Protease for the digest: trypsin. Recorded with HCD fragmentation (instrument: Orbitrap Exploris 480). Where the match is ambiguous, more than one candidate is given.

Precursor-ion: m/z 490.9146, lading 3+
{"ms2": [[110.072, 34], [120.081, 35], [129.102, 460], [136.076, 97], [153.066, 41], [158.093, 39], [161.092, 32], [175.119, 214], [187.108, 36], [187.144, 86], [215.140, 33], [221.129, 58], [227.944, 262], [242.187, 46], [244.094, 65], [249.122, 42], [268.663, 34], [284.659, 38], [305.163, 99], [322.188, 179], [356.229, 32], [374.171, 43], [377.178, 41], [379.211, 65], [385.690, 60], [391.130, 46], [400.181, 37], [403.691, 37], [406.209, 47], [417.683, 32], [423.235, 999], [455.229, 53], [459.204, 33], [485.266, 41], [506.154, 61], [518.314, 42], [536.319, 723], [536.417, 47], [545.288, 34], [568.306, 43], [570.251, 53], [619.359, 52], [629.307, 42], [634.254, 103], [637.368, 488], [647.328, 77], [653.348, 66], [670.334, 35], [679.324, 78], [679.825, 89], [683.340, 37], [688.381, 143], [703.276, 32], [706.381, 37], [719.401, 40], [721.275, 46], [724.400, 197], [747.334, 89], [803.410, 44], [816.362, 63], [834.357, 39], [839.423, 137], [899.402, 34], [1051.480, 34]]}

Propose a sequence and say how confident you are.
IKNEM[Oxidation]DSTLTFR
ID confidence: confident, 99%

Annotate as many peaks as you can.
F immonium 120.08
y1-NH3 158.09
y1 175.12
internal TL-CO 187.14
internal TL 215.14
internal TF-CO 221.13
b2 242.19
internal NE 244.09
internal TF 249.12
y4²⁺ 268.66
y2-NH3 305.16
y2 322.19
b3 356.23
b6²⁺ 374.17
internal NEM[Oxidation] 391.13
y3-NH3 406.21
b7²⁺ 417.68
y3 423.24
b8-H2O²⁺ 459.20
b4 485.27
internal NEM[Oxidation]D 506.15
y4-H2O 518.31
y4 536.32
b5-CH4SO 568.31
y5-H2O 619.36
y5 637.37
y11-CH4SO²⁺ 647.33
y11²⁺ 679.32
y11²⁺ iso1 679.83
b6-CH4SO 683.34
y6-H2O 706.38
y6 724.40
b6 747.33
b7-H2O 816.36
b7 834.36
y7 839.42

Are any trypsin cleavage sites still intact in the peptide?
1; cleavage was missed after K2.

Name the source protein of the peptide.
Succinate dehydrogenase [ubiquinone] iron-sulfur subunit, mitochondrial (Sdhb, G5BZN6, Heterocephalus glaber), residues 77 to 88.

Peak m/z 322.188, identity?
The identity of the m/z 322.188 peak is y2: the last 2 residues (FR), charge 1+.